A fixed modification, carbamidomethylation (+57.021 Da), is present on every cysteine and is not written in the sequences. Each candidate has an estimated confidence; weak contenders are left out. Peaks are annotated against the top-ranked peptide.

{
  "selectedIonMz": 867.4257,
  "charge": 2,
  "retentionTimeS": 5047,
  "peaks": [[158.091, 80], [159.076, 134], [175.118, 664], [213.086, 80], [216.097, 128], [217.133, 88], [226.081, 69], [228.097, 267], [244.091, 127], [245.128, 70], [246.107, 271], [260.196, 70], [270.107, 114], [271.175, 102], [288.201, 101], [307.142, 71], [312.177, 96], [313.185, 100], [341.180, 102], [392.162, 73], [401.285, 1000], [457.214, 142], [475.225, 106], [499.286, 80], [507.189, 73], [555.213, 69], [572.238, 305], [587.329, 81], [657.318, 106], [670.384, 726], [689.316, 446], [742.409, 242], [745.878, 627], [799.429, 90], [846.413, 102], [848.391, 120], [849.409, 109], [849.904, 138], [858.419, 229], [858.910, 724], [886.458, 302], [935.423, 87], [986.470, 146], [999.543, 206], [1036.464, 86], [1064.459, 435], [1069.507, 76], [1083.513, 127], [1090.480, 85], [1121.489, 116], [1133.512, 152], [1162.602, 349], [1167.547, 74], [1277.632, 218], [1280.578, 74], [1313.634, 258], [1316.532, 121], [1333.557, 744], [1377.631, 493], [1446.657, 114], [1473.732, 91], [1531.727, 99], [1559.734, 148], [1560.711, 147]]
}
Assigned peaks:
- 158.091: y1-NH3+
- 175.118: y1+
- 213.086: int(PN[+0.9840])
- 216.097: a2+
- 226.081: b2-H2O+
- 244.091: b2+
- 270.107: int(GPN[+0.9840])
- 271.175: y2-NH3+
- 288.201: y2+
- 401.285: y3+
- 457.214: b4+
- 499.286: y4-NH3+
- 555.213: b5-NH3+
- 572.238: b5+
- 670.384: y6+
- 745.878: y13++
- 799.429: y7+
- 858.419: prec-H2O++
- 858.910: prec-NH3++
- 935.423: b8+
- 999.543: y9+
- 1036.464: a9+
- 1064.459: b9+
- 1121.489: b10+
- 1162.602: y10+
- 1277.632: y11+
- 1316.532: b12-NH3+
- 1333.557: b12+
- 1446.657: b13+
- 1473.732: y13-NH3+
- 1531.727: a14+
- 1559.734: b14+
Proposed sequence: NEGRDYVTEGPN[+0.9840]ILR, probability 99%
PTMs: deamidation on N12
Elemental formula: C73H116N22O27
Calculated monoisotopic mass: 1732.8380 Da
Error: -0.7 ppm
Intensity explained: 63%
Cleavages seen: 10 of 14

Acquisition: Proteins were cut into peptides with trypsin. The instrument in this experiment was Q Exactive.